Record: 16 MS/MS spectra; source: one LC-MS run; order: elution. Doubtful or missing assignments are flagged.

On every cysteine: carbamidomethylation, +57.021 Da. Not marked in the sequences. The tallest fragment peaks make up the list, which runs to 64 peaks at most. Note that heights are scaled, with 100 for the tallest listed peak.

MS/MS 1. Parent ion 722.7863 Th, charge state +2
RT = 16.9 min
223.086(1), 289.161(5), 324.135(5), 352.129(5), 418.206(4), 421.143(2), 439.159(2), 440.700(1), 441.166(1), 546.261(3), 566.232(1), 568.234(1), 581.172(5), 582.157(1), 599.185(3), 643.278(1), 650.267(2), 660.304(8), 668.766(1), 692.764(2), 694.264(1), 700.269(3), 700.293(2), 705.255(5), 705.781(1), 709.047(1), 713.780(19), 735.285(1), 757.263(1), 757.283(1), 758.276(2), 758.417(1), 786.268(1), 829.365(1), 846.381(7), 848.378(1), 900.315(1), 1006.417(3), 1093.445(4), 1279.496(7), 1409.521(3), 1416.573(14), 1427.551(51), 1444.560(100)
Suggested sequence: (+27.99)-HGESCWNQENR (high, 90%)
Precursor error: -0.4 ppm
Bonds covered: 9 of 10
Peak identities: 1444.560 (p); 713.780 (p-H2O²⁺); 660.304 (y(5)); 846.381 (y(6)); 1279.496 (y(10)); 352.129 (b(3)); 581.172 (b(5)-H2O); 324.135 (a(3)); 289.161 (y(2)); 1093.445 (y(8)); 418.206 (y(3)); 546.261 (y(4)); 599.185 (b(5)); 1006.417 (y(7)); 421.143 (b(4)-H2O); 439.159 (b(4)); 643.278 (y(5)-NH3); 829.365 (y(6)-NH3); 223.086 (b(2))

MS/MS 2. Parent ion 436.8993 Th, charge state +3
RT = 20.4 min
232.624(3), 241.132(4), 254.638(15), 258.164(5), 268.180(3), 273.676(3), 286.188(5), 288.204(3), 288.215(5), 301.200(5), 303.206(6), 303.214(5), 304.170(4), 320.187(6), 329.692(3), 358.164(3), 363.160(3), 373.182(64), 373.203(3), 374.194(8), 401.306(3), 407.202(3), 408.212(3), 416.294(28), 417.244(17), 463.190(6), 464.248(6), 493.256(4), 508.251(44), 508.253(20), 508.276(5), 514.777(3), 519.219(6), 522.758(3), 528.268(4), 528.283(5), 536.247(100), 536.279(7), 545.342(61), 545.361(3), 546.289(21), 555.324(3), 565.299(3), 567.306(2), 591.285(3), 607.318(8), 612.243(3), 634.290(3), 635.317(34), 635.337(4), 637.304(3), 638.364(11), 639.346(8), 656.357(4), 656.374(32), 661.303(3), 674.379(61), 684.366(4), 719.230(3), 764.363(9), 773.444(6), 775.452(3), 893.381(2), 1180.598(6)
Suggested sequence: TRDYVEE(+14.02)VRK (moderate, 70%); or TRDYVEEVR(+14.02)K (very low, 5%); or another sequence or form (very low, 25%)
Peak identities (first sequence): 536.247 (b(4)); 373.182 (b(3)); 545.342 (y(4)); 674.379 (y(5)); 635.317 (b(5)); 656.374 (y(5)-H2O); 508.253 (a(4)); 764.363 (b(6)); 607.318 (a(5)); 519.219 (b(4)-NH3); 773.444 (y(6)); 286.188 (y(2)-NH3); 303.214 (y(2)); 241.132 (b(2)-NH3)

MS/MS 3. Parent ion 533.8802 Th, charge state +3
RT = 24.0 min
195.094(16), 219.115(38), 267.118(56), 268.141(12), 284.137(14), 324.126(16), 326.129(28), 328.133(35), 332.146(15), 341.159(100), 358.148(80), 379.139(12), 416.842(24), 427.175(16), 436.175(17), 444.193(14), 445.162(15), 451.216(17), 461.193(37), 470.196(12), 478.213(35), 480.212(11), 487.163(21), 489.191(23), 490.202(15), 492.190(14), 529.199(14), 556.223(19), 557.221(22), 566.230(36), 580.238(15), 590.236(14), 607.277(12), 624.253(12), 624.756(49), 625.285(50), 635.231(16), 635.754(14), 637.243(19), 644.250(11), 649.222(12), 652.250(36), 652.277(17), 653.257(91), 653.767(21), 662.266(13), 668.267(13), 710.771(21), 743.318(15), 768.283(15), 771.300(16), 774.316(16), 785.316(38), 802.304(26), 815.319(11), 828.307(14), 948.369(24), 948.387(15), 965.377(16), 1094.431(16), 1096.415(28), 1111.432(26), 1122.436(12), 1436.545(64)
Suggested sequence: YMGHYYCFHGHQ (very high, 99%)
Precursor error: +0.3 ppm
Bonds covered: 10 of 11
Peak identities: 341.159 (y(3)); 653.257 (y(10)²⁺); 358.148 (int(GHY)); 1436.545 (y(11)); 267.118 (a(2)); 625.285 (y(5)); 624.756 (y(9)²⁺); 785.316 (y(6)); 461.193 (y(4)-NH3); 652.250 (b(5)); 478.213 (y(4)); 326.129 (int(MGH)); 1111.432 (y(8)); 416.842 (y(9)³⁺); 489.191 (b(4)); 487.163 (int(YYC)); 556.223 (y(8)²⁺); 324.126 (y(3)-NH3); 1094.431 (y(8)-NH3); 332.146 (int(HGH)); 948.387 (y(7)); 768.283 (y(6)-NH3); 284.137 (y(2)); 1122.436 (b(8)); 815.319 (b(6))

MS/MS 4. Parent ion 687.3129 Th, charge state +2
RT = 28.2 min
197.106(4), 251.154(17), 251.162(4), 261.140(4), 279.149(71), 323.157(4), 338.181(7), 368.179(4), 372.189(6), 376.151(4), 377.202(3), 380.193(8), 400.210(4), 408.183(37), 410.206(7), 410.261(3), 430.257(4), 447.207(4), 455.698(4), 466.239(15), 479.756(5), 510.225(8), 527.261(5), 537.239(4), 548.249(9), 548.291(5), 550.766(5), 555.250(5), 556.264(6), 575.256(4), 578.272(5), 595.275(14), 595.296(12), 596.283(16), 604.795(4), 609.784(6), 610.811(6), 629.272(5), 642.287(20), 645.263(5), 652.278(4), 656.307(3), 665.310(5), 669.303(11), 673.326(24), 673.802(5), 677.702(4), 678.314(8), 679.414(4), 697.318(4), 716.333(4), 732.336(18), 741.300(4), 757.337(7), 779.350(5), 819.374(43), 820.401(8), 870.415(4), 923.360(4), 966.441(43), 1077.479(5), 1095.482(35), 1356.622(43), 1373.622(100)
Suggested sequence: (+27.99)-HLEFSHEQYR (moderate, 80%); or another sequence or form (very low, 20%)
Peak identities: 1373.622 (p); 279.149 (b(2)); 819.374 (y(6)); 966.441 (y(7)); 408.183 (b(3)); 1095.482 (y(8)); 642.287 (b(5)); 732.336 (y(5)); 251.154 (a(2)); 596.283 (y(9)-NH3²⁺); 466.239 (y(3)); 595.275 (y(4)); 548.249 (y(8)²⁺); 678.314 (p-H2O²⁺); 380.193 (a(3)); 510.225 (b(8)-NH3²⁺); 338.181 (y(2)); 1077.479 (y(8)-H2O); 527.261 (a(4)); 779.350 (b(6)); 555.250 (b(4)); 261.140 (b(2)-H2O); 604.795 (y(9)²⁺); 537.239 (b(4)-H2O)

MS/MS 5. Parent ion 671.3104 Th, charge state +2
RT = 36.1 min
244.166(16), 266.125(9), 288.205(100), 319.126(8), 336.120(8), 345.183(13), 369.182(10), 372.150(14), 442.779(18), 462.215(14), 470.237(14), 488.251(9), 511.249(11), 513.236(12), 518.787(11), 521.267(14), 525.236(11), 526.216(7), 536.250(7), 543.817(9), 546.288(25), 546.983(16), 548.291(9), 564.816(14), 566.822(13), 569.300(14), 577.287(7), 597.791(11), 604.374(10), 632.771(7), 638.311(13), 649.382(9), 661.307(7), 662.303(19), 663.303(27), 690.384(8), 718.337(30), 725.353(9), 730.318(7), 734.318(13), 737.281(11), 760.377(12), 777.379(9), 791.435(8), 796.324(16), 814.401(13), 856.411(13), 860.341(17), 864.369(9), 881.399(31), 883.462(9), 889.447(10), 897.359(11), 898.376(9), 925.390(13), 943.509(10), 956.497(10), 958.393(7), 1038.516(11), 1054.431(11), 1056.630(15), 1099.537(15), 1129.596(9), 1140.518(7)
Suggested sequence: (+27.99)-FREYGDEELR (moderate, 80%); or another sequence or form (very low, 20%)
Peak identities: 288.205 (y(2)); 881.399 (y(7)); 718.337 (y(6)); 546.288 (y(4)); 662.303 (p-H2O²⁺); 796.324 (b(6)); 864.369 (y(7)-NH3); 336.120 (int(YGD)); 661.307 (y(5))

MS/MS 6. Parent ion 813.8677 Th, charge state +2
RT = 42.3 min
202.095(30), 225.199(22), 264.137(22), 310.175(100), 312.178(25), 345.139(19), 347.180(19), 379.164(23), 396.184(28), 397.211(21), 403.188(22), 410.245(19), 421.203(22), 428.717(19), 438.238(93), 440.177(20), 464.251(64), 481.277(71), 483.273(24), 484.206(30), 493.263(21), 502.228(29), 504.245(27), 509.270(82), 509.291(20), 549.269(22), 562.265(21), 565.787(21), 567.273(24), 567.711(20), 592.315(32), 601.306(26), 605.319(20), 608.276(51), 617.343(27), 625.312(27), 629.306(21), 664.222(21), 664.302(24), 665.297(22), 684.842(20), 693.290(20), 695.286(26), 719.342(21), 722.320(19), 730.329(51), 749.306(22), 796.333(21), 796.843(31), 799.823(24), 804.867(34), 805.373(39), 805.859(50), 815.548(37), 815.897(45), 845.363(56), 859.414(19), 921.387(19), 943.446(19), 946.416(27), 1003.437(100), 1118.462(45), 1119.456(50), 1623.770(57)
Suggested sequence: ALD(-18.01)NLDGTDYEQYK (high, 85%); or another sequence or form (very low, 15%)
Precursor error: -0.1 ppm
Bonds covered: 9 of 13
Peak identities: 1003.437 (y(8)); 310.175 (y(2)); 438.238 (y(3)); 509.270 (b(5)); 481.277 (a(5)); 845.363 (y(6)); 730.329 (y(5)); 1119.456 (y(9) 13C); 1118.462 (y(9)); 805.373 (p-H2O²⁺ 13C); 804.867 (p-H2O²⁺); 502.228 (y(8)²⁺); 396.184 (b(4)); 946.416 (y(7)); 664.302 (b(7)-NH3); 567.273 (y(4)); 379.164 (b(4)-NH3); 549.269 (y(4)-H2O); 264.137 (b(3)-H2O); 421.203 (y(3)-NH3); 440.177 (int(D(-18.01)NLD))

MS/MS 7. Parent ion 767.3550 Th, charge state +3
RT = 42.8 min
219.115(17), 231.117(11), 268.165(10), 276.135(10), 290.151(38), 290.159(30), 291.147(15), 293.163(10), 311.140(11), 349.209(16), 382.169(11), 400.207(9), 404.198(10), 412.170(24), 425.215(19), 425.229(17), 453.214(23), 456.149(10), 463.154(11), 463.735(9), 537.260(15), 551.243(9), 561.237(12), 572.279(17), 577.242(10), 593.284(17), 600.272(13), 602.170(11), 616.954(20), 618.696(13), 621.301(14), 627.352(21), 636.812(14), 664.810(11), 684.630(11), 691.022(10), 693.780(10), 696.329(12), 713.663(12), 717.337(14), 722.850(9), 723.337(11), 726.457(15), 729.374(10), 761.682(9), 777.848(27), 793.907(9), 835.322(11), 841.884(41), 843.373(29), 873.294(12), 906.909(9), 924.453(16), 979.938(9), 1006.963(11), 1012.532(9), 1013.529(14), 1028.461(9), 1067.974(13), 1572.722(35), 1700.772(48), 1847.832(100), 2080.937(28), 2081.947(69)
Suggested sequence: FAAYFQQGDMESN(+0.98)GKYITTK (moderate, 80%); or another sequence or form (very low, 20%)
Peak identities: 1847.832 (y(16)); 2081.947 (y(18)); 1700.772 (y(15)); 841.884 (y(15)-H2O²⁺); 290.151 (b(3)); 1572.722 (y(14)); 453.214 (b(4)); 219.115 (b(2)); 349.209 (y(3)); 636.812 (y(11)²⁺); 311.140 (int(YF)); 276.135 (int(FQ)); 761.682 (p-NH3³⁺); 1012.532 (y(9)); 1028.461 (b(9))

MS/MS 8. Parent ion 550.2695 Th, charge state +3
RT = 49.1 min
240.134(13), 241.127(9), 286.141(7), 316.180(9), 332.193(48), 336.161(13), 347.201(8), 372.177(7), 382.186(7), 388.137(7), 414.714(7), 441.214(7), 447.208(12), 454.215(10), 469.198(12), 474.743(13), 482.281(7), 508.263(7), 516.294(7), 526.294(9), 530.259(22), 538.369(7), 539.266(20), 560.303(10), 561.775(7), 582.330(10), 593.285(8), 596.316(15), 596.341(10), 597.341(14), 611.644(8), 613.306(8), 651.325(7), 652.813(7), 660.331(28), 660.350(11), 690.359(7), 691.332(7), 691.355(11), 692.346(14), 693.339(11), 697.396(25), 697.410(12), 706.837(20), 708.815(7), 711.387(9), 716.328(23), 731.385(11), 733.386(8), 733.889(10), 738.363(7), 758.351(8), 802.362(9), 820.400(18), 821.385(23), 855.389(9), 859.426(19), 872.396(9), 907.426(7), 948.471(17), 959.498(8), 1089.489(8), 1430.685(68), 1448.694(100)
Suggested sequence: SIEELEKEMLN(+0.98)GQK (very high, 98%)
Precursor error: -9.6 ppm
Bonds covered: 6 of 13
Peak identities: 1448.694 (y(12)); 1430.685 (y(12)-H2O); 332.193 (y(3)); 660.331 (y(11)²⁺); 716.328 (y(12)-NH3²⁺); 530.259 (y(9)-H2O²⁺); 539.266 (y(9)²⁺); 948.471 (y(8)); 474.743 (y(8)²⁺); 560.303 (y(5)); 593.285 (b(10)-NH3²⁺); 651.325 (y(11)-H2O²⁺); 372.177 (int(IEE)); 286.141 (int(LN(+0.98)G))

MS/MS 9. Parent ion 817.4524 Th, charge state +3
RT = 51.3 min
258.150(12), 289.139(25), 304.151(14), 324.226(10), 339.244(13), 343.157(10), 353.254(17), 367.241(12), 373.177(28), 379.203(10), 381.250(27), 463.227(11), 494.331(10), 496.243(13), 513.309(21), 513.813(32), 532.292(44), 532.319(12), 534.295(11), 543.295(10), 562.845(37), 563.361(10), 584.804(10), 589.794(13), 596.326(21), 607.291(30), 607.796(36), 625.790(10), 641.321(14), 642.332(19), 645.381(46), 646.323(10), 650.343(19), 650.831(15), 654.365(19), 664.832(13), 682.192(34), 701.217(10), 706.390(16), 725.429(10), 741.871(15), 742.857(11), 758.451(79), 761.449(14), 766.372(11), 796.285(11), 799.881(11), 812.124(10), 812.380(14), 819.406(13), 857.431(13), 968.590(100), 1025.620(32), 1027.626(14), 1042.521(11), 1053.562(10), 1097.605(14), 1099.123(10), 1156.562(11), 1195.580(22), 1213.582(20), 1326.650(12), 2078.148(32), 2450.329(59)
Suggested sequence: SAVDPIRDTNSGLVGPLLICKPK (high, 90%)
Precursor error: -0.4 ppm
Bonds covered: 9 of 22
Peak identities: 968.590 (y(8)); 758.451 (y(6)); 2450.329 (p); 645.381 (y(5)); 532.292 (y(4)); 562.845 (y(10)²⁺); 607.796 (b(12)²⁺ 13C); 2078.148 (y(19)); 1025.620 (y(9)); 607.291 (b(12)²⁺); 373.177 (b(4)); 381.250 (int(GPLL)); 1195.580 (b(12)-H2O); 513.309 (y(9)²⁺); 1213.582 (b(12)); 741.871 (b(15)²⁺); 1326.650 (b(13)); 367.241 (int(PIR)); 1156.562 (b(11)); 324.226 (int(PLL))

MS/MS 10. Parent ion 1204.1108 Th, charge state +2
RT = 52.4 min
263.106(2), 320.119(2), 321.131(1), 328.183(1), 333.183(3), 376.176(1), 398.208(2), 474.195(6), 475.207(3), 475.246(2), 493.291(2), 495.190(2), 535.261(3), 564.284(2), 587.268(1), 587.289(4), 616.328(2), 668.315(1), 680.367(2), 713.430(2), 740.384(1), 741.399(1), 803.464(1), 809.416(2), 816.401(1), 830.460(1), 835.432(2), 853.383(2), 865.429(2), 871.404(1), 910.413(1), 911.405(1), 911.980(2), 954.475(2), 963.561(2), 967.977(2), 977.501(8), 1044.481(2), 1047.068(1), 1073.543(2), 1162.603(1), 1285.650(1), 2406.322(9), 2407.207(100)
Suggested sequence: (+27.99)-AYGPGLQSSGLSVGKPAEFTVDAK (low, 40%); or another sequence or form (low, 60%)
Peak identities: 977.501 (y(9)); 474.195 (b(5)); 587.289 (b(6)); 333.183 (y(3)); 263.106 (b(2)); 809.416 (y(7)); 680.367 (y(6)); 320.119 (b(3)); 871.404 (b(9)-H2O); 1162.603 (y(11))

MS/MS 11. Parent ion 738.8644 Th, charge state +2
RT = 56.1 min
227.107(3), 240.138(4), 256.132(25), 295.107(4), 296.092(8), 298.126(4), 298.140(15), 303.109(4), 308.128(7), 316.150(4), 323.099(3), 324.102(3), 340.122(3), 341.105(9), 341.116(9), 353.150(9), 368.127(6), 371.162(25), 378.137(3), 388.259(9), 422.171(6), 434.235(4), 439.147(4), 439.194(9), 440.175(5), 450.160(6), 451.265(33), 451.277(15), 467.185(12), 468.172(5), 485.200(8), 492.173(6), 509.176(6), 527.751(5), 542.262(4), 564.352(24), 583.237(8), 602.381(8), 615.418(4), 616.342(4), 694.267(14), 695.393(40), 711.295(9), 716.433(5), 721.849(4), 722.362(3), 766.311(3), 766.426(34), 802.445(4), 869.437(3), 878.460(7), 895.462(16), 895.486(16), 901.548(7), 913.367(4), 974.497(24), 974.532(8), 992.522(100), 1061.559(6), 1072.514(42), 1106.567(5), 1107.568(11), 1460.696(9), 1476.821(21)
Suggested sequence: (+27.99)-VQDNPEAMIYLR (high, 85%); or another sequence or form (very low, 15%)
Precursor error: +4.3 ppm
Bonds covered: 8 of 11
Peak identities: 992.522 (y(8)); 695.393 (y(5)); 766.426 (y(6)); 451.265 (y(3)); 371.162 (b(3)); 256.132 (b(2)); 974.497 (y(8)-H2O); 564.352 (y(4)); 895.462 (y(7)); 298.140 (int(PEA)); 694.267 (b(6)-NH3); 467.185 (b(4)-H2O); 711.295 (b(6)); 353.150 (b(3)-H2O); 485.200 (b(4)); 1106.567 (y(9)); 468.172 (b(4)-NH3); 434.235 (y(3)-NH3); 542.262 (int(PEAMI)); 913.367 (b(8))

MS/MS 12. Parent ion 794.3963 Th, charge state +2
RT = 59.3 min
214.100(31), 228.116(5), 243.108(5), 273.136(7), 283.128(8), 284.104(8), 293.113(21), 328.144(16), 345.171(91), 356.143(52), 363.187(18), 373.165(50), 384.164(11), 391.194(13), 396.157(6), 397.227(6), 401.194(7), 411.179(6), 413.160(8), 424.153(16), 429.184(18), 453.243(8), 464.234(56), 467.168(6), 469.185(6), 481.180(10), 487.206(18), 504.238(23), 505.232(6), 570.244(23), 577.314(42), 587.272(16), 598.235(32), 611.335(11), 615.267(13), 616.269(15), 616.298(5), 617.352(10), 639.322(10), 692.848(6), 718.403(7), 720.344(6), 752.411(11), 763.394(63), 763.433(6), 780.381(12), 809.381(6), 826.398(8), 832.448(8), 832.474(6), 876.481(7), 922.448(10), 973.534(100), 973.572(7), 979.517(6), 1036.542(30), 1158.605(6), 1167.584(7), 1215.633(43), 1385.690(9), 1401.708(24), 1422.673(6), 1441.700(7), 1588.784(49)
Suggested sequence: no peptide assigned

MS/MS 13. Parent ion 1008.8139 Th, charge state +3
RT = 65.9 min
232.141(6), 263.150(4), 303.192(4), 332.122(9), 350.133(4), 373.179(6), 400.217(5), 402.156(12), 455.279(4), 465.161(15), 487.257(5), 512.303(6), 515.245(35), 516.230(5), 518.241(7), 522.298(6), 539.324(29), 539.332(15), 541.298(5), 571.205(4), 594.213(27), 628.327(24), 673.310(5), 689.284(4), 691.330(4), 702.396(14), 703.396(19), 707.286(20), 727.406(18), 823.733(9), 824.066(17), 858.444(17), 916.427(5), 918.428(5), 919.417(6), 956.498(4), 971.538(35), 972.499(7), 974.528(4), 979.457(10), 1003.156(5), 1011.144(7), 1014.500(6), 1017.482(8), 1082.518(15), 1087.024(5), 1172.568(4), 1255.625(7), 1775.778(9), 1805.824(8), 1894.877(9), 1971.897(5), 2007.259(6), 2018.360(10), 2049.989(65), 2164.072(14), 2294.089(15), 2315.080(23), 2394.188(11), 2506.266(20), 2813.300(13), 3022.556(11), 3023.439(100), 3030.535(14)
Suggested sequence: SGDAAIVDMIPGKPMCVESFSQYPPLGR with an M+2 precursor (very low, 35%); or SGDAAIVEMVPGKPMCVESFSQYPPLGR with an M+2 precursor (very low, 30%); or SGDAAIVDMIPGKPMCVESFSEYPPLGR with an M+1 precursor (very low, 20%)
Peak identities (first sequence): 2049.989 (y(18)); 515.245 (b(6)); 628.327 (b(13)²⁺); 703.396 (y(6) 13C); 539.332 (y(5)); 2294.089 (y(20)); 702.396 (y(6)); 402.156 (b(5)); 1255.625 (b(13)); 232.141 (y(2)); 522.298 (y(5)-NH3)

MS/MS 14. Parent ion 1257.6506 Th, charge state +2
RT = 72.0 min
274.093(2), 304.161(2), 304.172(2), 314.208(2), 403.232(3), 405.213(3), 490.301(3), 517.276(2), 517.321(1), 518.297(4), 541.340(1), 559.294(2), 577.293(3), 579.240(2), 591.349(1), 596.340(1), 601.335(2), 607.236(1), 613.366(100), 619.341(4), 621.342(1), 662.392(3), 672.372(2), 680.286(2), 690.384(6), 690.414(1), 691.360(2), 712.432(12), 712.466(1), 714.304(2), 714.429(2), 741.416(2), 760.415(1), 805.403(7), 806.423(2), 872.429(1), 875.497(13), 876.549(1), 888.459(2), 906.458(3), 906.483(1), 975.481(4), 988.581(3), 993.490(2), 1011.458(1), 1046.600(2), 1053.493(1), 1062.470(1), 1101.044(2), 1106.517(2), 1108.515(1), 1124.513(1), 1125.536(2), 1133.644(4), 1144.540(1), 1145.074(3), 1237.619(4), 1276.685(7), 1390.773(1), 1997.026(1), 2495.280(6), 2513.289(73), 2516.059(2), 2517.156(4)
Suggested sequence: LLSGFTADTSALGT(-18.01)SSGTYVSLVER (very low, 10%); or LLSGFTADTSALGTSSGT(-18.01)YVSLVER (very low, 10%); or LLSGFTADTSALGTSS(-18.01)GTYVSLVER (very low, 5%); or LLSGFTADTSALGTS(-18.01)SGTYVSLVER (very low, 5%); or another sequence or form (moderate, 70%)
Peak identities (first sequence): 805.403 (b(8)); 690.384 (b(7)); 518.297 (b(5)); 975.481 (b(10)-H2O); 619.341 (b(6)); 906.458 (b(9)); 403.232 (y(3)); 662.392 (a(7)); 490.301 (a(5)); 601.335 (b(6)-H2O); 993.490 (b(10)); 314.208 (b(3)); 672.372 (b(7)-H2O); 304.161 (y(2)); 888.459 (b(9)-H2O); 1101.044 (y(22)²⁺); 1144.540 (y(23)²⁺); 591.349 (a(6))

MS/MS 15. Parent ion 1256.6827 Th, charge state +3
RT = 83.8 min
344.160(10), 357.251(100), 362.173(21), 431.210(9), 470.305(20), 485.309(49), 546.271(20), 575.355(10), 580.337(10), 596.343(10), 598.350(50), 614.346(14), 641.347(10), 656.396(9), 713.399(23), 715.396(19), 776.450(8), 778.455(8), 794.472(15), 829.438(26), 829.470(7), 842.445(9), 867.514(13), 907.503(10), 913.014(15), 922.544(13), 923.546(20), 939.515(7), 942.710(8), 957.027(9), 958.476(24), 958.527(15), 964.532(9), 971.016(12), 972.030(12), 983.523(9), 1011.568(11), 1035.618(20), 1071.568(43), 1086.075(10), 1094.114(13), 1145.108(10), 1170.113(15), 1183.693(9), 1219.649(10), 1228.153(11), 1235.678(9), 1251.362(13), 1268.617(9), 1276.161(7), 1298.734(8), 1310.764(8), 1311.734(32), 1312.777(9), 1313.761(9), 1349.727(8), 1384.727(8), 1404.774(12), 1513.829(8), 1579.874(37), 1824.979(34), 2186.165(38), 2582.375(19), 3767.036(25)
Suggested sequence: VAYVSFGPHAGKLVAIVDVIDQNRALVDGPCTQVR with an M+3 precursor (low, 60%); or another sequence or form (low, 40%)
Peak identities: 1824.979 (b(18)); 958.476 (b(9)); 1170.113 (y(21)²⁺); 913.014 (b(18)²⁺); 971.016 (y(17)²⁺); 1219.649 (y(22)²⁺)

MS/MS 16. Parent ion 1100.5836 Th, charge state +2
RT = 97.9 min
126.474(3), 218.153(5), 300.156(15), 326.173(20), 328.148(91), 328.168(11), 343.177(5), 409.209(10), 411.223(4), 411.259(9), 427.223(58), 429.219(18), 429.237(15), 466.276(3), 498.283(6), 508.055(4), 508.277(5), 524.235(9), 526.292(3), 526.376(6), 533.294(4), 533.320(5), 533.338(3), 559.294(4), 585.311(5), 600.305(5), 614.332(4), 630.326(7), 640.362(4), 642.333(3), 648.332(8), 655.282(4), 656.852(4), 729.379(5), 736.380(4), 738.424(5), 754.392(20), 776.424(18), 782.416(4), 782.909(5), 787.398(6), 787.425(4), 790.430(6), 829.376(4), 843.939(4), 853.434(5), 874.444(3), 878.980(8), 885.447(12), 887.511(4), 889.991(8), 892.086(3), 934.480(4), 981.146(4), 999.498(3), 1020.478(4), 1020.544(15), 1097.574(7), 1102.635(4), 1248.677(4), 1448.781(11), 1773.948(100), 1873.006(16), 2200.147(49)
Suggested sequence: (+27.99)-GELVPLDTVLDMIKDAMIAK (high, 90%)
Precursor error: -0.2 ppm
Bonds covered: 11 of 19
Peak identities: 1773.948 (y(16)); 328.148 (b(3)); 427.223 (b(4)); 2200.147 (p); 326.173 (int(PLD)); 776.424 (y(7)); 1873.006 (y(17)); 1020.544 (y(9)); 300.156 (a(3)); 429.237 (int(LDTV)); 1448.781 (y(13)); 409.209 (b(4)-H2O); 648.332 (y(6)); 878.980 (y(16)-NH3²⁺); 630.326 (y(6)-H2O); 533.320 (y(5)); 853.434 (b(8)); 218.153 (y(2)); 782.416 (y(14)²⁺); 1248.677 (y(11)); 559.294 (y(10)-H2O²⁺); 934.480 (b(9)-H2O)

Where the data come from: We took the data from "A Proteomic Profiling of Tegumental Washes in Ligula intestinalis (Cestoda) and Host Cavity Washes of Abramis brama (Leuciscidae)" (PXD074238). The study characterises the host–parasite interface between Ligula intestinalis plerocercoids and their fish host, the common bream. Proteomes of tegumental washes from the parasite surface and of body cavity washes from infected and uninfected bream were compared, with each sample run in duplicate. Experimental condition: extract: PBS wash with protease inhibitors. Proteins were proteolysed with trypsin. MS/MS acquired on timsTOF Pro.